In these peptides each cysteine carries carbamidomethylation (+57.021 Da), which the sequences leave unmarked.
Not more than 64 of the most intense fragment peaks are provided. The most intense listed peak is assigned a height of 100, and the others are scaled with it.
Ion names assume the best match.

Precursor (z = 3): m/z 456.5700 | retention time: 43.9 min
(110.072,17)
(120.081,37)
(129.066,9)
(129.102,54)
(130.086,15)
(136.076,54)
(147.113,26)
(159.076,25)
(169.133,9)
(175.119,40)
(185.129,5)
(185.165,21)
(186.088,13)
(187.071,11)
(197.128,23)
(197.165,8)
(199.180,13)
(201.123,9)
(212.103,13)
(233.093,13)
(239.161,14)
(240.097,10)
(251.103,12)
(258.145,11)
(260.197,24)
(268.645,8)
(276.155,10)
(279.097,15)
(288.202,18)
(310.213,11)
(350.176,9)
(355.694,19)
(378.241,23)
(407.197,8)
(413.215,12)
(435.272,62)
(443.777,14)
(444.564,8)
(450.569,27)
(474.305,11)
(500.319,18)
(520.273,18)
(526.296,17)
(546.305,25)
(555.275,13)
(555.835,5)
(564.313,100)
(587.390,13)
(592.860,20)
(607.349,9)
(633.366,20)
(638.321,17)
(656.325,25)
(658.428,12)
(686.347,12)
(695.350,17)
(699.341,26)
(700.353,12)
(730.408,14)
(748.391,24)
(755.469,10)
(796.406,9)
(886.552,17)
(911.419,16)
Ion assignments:
120.081 imm. F
175.119 y1
212.103 b2-H2O
288.202 y2
435.272 y3
450.569 parent-H2O+++
520.273 y8++
546.305 y4-H2O
555.275 b5-NH3
564.313 y4
656.325 b6-NH3
695.350 y5
796.406 y6
911.419 y7
Likeliest peptide: QTVKDTMEFIR (confident, 99%)
Mods: none
Calculated monoisotopic mass: 1366.6915 Da
Explained intensity: 35%
Bonds covered: 8 of 10
From protein: Centriolar coiled-coil protein of 110 kDa (CCP110, O43303)
Species: Homo sapiens
Residues the ladder does not order: Q1-V3

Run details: The sample was sourced from Homo sapiens. The peptides result from digestion with trypsin. Fragment ions were generated by HCD.